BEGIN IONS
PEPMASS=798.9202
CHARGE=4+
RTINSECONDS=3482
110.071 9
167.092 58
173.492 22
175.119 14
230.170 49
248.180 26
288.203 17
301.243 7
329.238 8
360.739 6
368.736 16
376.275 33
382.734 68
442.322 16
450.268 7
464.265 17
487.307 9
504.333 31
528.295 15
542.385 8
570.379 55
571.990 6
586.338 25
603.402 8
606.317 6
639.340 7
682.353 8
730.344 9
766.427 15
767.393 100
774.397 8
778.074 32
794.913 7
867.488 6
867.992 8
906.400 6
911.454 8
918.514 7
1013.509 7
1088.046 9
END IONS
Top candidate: (tmt)-VLQH(cam)YQEC(cam)DK(tmt)VEETGSGNVQK(tmt), 0.90
Modified residues: a TMT 6/10/11-plex tag on the N-terminus, carbamidomethylation on H4, carbamidomethylation on C8, a TMT 6/10/11-plex tag on K10 and a TMT 6/10/11-plex tag on K21 | Molecular formula: C128[13C]12H225N34[15N]3O45S | Monoisotopic mass: 3191.6490 Da | Mass error: +0.9 ppm | Backbone bonds with an ion: 13 of 20 | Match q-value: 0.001 | Observed mass: 3191.652 Da
What each peak is: 110.071 = immonium H, 230.170 = tag ion, 301.243 = a1, 329.238 = b1, 376.275 = y1, 382.734 = b4 2+, 442.322 = b2, 464.265 = b5 2+, 487.307 = y2-NH3, 504.333 = y2, 528.295 = b6 2+, 542.385 = a3, 570.379 = b3, 603.402 = y3, 606.317 = b10 3+, 682.353 = b12 3+, 730.344 = b9 2+, 867.488 = y12 2+, 867.992 = y12 2+ isotope, 918.514 = y7

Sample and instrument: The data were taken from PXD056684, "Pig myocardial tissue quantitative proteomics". This one is from Sus scrofa domesticus. Protein cleavage by trypsin. Acquired on Orbitrap Fusion with HCD.